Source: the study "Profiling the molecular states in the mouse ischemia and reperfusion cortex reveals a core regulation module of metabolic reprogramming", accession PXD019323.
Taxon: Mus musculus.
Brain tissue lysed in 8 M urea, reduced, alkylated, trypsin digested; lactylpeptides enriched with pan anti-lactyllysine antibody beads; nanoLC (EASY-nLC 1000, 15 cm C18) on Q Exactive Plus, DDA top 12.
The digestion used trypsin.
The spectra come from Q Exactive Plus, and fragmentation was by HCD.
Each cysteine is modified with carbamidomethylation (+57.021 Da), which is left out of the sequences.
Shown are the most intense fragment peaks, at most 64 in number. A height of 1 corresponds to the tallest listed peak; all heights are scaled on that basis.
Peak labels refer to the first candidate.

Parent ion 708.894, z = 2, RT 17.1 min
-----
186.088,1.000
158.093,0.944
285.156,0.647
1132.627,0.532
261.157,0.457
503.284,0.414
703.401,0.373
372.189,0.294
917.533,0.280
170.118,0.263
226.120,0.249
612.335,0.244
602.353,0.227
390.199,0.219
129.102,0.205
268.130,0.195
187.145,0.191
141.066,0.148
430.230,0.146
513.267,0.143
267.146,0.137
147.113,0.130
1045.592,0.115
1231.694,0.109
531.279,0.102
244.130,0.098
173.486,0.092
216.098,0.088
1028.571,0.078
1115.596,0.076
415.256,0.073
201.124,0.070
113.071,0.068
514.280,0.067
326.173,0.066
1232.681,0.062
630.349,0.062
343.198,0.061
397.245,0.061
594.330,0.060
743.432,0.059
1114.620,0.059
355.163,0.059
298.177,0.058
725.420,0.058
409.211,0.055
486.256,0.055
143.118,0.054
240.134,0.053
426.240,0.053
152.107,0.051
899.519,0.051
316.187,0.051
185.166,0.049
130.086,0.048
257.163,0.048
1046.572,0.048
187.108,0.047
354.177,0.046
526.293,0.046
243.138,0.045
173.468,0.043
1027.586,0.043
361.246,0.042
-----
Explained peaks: 147.113 = y1 +K | 261.157 = y2 +N | 390.199 = y3 +E | 503.284 = y4 +L | 602.353 = y5 +V | 703.401 = y6 +T | 917.533 = y7 +K(+86.04) | 1045.592 = y8 +Q | 1132.627 = y9 +S | 1231.694 = y10 +V | 186.088 = b2 +NA | 285.156 = b3 +V | 372.189 = b4 +S | 1027.586 = b9 | 129.102 = y1-H2O | 130.086 = y1-NH3 | 244.130 = y2-NH3 | 486.256 = y4-NH3 | 343.198 = y6-H2O^2 | 899.519 = y7-H2O | 1028.571 = y8-NH3 | 1114.620 = y9-H2O | 1115.596 = y9-NH3 | 267.146 = b3-H2O | 268.130 = b3-NH3 | 354.177 = b4-H2O | 355.163 = b4-NH3 | 158.093 = a2 | 257.163 = a3 | 187.108 = internal VS | 201.124 = internal TV | 216.098 = internal SQ | 298.177 = internal K(+86.04)T-H2O | 316.187 = internal K(+86.04)T | 397.245 = internal K(+86.04)TV-H2O | 415.256 = internal K(+86.04)TV | 430.230 = internal SQK(+86.04) | 531.279 = internal SQK(+86.04)T
Leading candidate: NAVSQK(+86.04)TVLENK (90%)
Modifications: hydroxyisobutyrylation on K6
Protein match: Early endosome antigen 1 (Eea1, Q8BL66)
Protein positions: 984-995
Species: Mus musculus
Order not fixed by the main ion series: N1-A2